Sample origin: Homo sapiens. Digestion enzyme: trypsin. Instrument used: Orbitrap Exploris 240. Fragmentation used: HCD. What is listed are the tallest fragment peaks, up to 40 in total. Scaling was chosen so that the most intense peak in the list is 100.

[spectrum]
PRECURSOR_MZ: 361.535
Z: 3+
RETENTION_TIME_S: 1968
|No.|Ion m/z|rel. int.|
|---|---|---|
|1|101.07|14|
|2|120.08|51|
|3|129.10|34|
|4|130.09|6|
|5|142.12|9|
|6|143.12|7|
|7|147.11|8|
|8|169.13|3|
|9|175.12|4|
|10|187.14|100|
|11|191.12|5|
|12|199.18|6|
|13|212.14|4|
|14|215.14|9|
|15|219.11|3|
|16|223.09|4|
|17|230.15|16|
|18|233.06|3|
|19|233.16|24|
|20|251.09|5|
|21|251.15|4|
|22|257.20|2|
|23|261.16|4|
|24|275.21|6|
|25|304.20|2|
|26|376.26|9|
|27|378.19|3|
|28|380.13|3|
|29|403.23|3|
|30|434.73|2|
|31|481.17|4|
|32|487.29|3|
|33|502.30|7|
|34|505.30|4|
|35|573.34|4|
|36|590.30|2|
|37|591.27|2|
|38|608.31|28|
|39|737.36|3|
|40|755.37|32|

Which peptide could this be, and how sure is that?
TIIFCETKK
Posterior probability: 0.99

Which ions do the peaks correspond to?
[(120.08, "immonium F"), (129.10, "y1-H2O"), (130.09, "y1-NH3"), (147.11, "y1"), (187.14, "a2"), (212.14, "TK-H2O internal"), (215.14, "b2"), (223.09, "FC-CO internal"), (230.15, "TK internal"), (233.06, "CE internal"), (233.16, "IF-CO internal"), (251.09, "FC internal"), (257.20, "y2-H2O"), (261.16, "IF internal"), (275.21, "y2"), (376.26, "y3"), (378.19, "y6(2+)"), (380.13, "FCE internal"), (434.73, "y7(2+)"), (481.17, "FCET internal"), (487.29, "y4-H2O"), (505.30, "y4"), (590.30, "y5-H2O"), (608.31, "y5"), (737.36, "y6-H2O"), (755.37, "y6")]

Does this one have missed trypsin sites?
The count is 1, after K8.

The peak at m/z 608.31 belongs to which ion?
mz=608.31; ion=y5; description=the last 5 residues (CETKK), charge 1+

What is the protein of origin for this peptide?
Nucleolar RNA helicase 2 (DDX21, Q9NR30), residues 441 to 449.